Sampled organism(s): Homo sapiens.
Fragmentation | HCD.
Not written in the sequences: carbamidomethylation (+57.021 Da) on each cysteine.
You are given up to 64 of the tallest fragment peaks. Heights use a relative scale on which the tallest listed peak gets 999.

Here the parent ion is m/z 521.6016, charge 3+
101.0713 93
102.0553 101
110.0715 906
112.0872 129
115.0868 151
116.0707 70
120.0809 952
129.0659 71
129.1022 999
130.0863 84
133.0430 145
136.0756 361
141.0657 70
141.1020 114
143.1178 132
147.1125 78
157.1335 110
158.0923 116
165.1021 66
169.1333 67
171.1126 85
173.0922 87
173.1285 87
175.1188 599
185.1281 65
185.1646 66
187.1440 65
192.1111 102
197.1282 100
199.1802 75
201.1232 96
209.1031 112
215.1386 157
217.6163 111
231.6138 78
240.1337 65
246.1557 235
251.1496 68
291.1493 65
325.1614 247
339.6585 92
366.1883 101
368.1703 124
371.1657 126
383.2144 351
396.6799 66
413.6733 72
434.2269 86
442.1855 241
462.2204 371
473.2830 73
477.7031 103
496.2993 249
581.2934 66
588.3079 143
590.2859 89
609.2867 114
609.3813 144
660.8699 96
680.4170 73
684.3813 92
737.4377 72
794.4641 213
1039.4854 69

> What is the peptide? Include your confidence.
[Gln->pyro-Glu]-QGRHFCGGALIHAR
Chance of being right: 0.99

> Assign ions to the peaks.
101.0713	immonium Q
110.0715	immonium H
112.0872	immonium R-NH3
120.0809	immonium F
129.0659	internal-GA
133.0430	immonium C(cam)
141.0657	a2
157.1335	internal-AL-CO
158.0923	y1-NH3
175.1188	y1
185.1281	internal-AL
192.1111	y3^2+
209.1031	internal-HA
231.6138	b4^2+
246.1557	y2
251.1496	internal-IH
325.1614	b3
366.1883	y3-NH3
383.2144	y3
413.6733	b7^2+
434.2269	a4
442.1855	b8^2+
462.2204	b4
477.7031	b9^2+
496.2993	y4
581.2934	a5
609.2867	b5
609.3813	y5
680.4170	y6
737.4377	y7
794.4641	y8

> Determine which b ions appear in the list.
b3, b4, b5, b7, b8 and b9.

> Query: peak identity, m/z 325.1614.
What appears at m/z 325.1614 is b3, namely the first 3 residues (QGR), charge 1+.

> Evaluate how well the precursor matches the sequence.
The error is +9.3 ppm relative to the theoretical m/z of 521.5968.